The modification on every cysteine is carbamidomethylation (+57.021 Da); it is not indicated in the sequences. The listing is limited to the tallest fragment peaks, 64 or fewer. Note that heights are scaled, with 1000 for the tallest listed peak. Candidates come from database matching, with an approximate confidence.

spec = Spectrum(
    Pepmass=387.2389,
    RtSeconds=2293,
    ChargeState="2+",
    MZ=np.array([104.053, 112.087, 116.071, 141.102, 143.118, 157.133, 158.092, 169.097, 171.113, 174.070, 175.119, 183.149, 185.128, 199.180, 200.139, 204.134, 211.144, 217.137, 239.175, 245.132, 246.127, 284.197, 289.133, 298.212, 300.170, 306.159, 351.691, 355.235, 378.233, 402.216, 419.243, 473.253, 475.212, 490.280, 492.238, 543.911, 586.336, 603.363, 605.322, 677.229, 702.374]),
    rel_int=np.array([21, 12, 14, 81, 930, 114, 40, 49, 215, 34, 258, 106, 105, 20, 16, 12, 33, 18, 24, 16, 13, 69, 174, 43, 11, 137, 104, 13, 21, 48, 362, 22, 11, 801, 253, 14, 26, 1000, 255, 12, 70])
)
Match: GILAIMR (confidence 99%)
Chemical formula: C34H64N10O8S
Theoretical neutral mass: 772.4629 Da
Precursor mass error: +0.4 ppm
Matched intensity: 80%
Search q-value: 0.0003
Source protein: Leiomodin-2 (LMOD2, Q6P5Q4)
Organism: Homo sapiens
Precursor neutral mass: 772.463 Da
Fragment annotation: Imm-M at 104.053; Imm-R-NH3 at 112.087; a2 at 143.118; internal LA-CO at 157.133; y1-NH3 at 158.092; b2 at 171.113; y1 at 175.119; internal LA at 185.128; internal IM-CO at 217.137; internal IM at 245.132; b3 at 284.197; y2-NH3 at 289.133; internal ILA at 298.212; y2 at 306.159; b4 at 355.235; precursor-H2O²⁺ at 378.233; y3-NH3 at 402.216; y3 at 419.243; y4-NH3 at 473.253; y4 at 490.280; y5-NH3 at 586.336; y5 at 603.363

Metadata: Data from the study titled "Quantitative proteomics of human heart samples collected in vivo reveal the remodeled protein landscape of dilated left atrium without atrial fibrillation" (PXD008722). Species sampled: Homo sapiens. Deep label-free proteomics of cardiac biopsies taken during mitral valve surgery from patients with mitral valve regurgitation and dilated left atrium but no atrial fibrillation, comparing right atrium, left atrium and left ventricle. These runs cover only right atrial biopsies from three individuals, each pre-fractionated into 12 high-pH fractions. Recorded for this sample: material: right atrium biopsy; clinical group: mitral valve regurgitation; fraction: 6. The peptides come from proteins digested with trypsin. Spectra were recorded on Q Exactive using HCD fragmentation.